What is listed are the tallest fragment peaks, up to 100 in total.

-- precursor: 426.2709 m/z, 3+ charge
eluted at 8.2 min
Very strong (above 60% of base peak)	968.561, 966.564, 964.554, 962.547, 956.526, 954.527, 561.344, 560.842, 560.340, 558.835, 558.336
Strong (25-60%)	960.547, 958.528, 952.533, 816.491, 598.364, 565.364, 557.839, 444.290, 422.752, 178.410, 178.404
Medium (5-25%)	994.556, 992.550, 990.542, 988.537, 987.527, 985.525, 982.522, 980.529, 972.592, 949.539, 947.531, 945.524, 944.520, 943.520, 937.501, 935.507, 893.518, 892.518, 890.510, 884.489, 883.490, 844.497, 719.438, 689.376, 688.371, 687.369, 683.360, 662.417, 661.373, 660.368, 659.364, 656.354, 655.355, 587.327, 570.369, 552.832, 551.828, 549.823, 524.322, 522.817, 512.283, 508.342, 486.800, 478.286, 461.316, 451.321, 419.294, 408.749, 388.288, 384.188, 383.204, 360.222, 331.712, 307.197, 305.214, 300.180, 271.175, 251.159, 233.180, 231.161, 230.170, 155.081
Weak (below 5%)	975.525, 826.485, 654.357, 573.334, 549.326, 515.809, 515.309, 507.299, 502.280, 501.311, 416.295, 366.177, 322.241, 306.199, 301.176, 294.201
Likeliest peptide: (+304.21)-RPGPGGK(+304.21)
ID confidence: strong
Close rivals: nothing close
Matched intensity: 14%
Backbone bonds with an ion: 6 of 6
Residues whose order the peaks leave open: none
Peak labels:
* 231.161 = b1^2
* 271.175 = b2-NH3^2
* 305.214 = tag ion
* 331.712 = y4^2
* 360.222 = y5^2
* 408.749 = y6^2
* 451.321 = y1
* 461.316 = b1
* 508.342 = y2
* 565.364 = y3
* 598.364 = b3-NH3
* 662.417 = y4
* 719.438 = y5
* 816.491 = y6
* 826.485 = b6

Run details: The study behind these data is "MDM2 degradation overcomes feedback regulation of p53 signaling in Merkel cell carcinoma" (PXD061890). The sample under study is from Homo sapiens. Cleaved with trypsin. The mass spectrometer used was Orbitrap Fusion Lumos, with HCD as the fragmentation method.